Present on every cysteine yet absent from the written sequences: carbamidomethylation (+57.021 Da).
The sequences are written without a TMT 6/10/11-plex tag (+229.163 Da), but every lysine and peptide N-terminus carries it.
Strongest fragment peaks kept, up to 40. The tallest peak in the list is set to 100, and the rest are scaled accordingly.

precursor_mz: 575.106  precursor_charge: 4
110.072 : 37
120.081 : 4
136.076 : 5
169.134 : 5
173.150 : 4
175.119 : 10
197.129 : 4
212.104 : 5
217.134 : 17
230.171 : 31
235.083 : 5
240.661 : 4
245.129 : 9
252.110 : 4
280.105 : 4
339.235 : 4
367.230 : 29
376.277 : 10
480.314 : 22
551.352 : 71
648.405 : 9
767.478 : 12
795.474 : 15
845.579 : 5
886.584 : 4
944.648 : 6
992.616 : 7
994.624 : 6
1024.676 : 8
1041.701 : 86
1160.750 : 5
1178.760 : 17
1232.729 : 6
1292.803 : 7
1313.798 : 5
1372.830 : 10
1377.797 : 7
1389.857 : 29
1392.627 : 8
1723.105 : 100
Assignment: HLAPFLPNHPVISLKR (confidence 0.99)
PTMs: only the fixed ones | Calculated monoisotopic mass: 2296.3938 Da | Cleavages seen: 12 of 15 | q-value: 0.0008 | Protein match: Glycine dehydrogenase (decarboxylating), mitochondrial (GLDC, P23378) | Position in protein: 775-790 | Precursor neutral mass: 2296.395 Da
Fragment assignments:
110.072 : 37 "imm. H"
120.081 : 4 "imm. F"
136.076 : 5 "?"
169.134 : 5 "int. PV-28"
173.150 : 4 "?"
175.119 : 10 "y1"
197.129 : 4 "int. PV"
212.104 : 5 "int. PN"
217.134 : 17 "int. PF-28"
230.171 : 31 "cleaved tag"
235.083 : 5 "?"
240.661 : 4 "b2^2"
245.129 : 9 "int. PF"
252.110 : 4 "int. NH"
280.105 : 4 "?"
339.235 : 4 "a1"
367.230 : 29 "b1"
376.277 : 10 "?"
480.314 : 22 "b2"
551.352 : 71 "b3"
648.405 : 9 "b4"
767.478 : 12 "a5"
795.474 : 15 "b5"
845.579 : 5 "y5"
886.584 : 4 "?"
944.648 : 6 "y6"
992.616 : 7 "?"
994.624 : 6 "?"
1024.676 : 8 "y7-17"
1041.701 : 86 "y7"
1160.750 : 5 "y8-18"
1178.760 : 17 "y8"
1232.729 : 6 "?"
1292.803 : 7 "y9"
1313.798 : 5 "?"
1372.830 : 10 "y10-17"
1377.797 : 7 "?"
1389.857 : 29 "y10"
1392.627 : 8 "?"
1723.105 : 100 "?"

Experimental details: Sample: Homo sapiens. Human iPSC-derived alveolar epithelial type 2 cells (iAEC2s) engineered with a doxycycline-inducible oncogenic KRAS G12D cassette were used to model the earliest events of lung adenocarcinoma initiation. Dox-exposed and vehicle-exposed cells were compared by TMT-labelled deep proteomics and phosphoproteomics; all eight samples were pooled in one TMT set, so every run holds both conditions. Experimental condition: strain: iPSC line with NKX2-1 GFP and SFTPC tdTomato reporters; material: iPSC-derived alveolar epithelial type 2 cells; genotype: doxycycline-inducible KRAS G12D in AAVS1; extract: whole proteome; tmt mix: doxycycline vs vehicle. Enzyme: trypsin. Source instrument: Q Exactive HF-X. Charge deconvolution was applied to those fragments whose charge was readable.